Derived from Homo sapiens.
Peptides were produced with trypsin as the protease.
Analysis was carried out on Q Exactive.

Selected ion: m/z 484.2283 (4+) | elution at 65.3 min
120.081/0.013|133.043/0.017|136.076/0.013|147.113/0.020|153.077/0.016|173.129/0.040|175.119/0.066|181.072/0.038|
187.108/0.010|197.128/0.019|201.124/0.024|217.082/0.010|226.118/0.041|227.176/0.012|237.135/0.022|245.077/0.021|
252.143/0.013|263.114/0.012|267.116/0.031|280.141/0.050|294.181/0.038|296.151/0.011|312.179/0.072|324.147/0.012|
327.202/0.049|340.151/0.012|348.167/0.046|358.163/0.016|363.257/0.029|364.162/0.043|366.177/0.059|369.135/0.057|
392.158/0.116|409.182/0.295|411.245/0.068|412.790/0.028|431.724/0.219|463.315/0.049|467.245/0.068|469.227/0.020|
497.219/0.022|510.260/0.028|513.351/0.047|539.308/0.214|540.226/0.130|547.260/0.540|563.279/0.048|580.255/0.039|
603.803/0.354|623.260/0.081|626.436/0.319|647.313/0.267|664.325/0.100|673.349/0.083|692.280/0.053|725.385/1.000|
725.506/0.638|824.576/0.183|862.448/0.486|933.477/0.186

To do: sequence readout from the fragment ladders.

Precursor neutral mass is 1932.884 Da (m/z 484.2283, charge state 4+).

y ladder as read from the C-terminus, with water plus a proton (19.018) as the base:
y1 175.119: +156.101 = R
y2 312.179: +137.060 = H
y3 411.245: +99.066 = V
y4 539.308: +128.063 = Q
y5 725.385: +186.077 = W
y6 862.448: +137.063 = H
y7 933.477: +71.029 = A
Last y -> MH+ (whole peptide): 1000.41 = residues left unassigned

b ions: N-terminus first, starting mass one proton (1.007):
b1 181.072: +180.065 = H with the terminal +43.01
b2 280.141: +99.069 = V
b3 409.182: +129.041 = E
b4 540.226: +131.044 = M

Joining the ladders at b 540.226 and y 933.477: 461.20 = residues left unassigned

Together the steps give (+43.01)-HVEM{461.20}AHWQVHR, with each open stretch written as its mass.

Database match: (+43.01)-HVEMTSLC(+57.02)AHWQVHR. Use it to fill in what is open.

461.20 = TSLC(+57.02) (calculated 461.194)
The whole peptide comes to 1932.884 Da, against 1932.884 measured.

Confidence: 85%
Matched peaks: [(133.043, "imm. C(cam)"), (153.077, "a1"), (173.129, "internal-SL-CO"), (175.119, "y1"), (181.072, "b1"), (201.124, "internal-SL"), (237.135, "internal-VH"), (252.143, "a2"), (280.141, "b2"), (296.151, "internal-HW-CO"), (312.179, "y2"), (324.147, "internal-HW"), (369.135, "internal-C(+57.02)AH"), (409.182, "b3"), (411.245, "y3"), (431.724, "y6++"), (467.245, "y7++"), (539.308, "y4"), (540.226, "b4"), (547.260, "y8++"), (603.803, "y9++"), (623.260, "b5-H2O"), (647.313, "y10++"), (725.385, "y5"), (862.448, "y6"), (933.477, "y7")]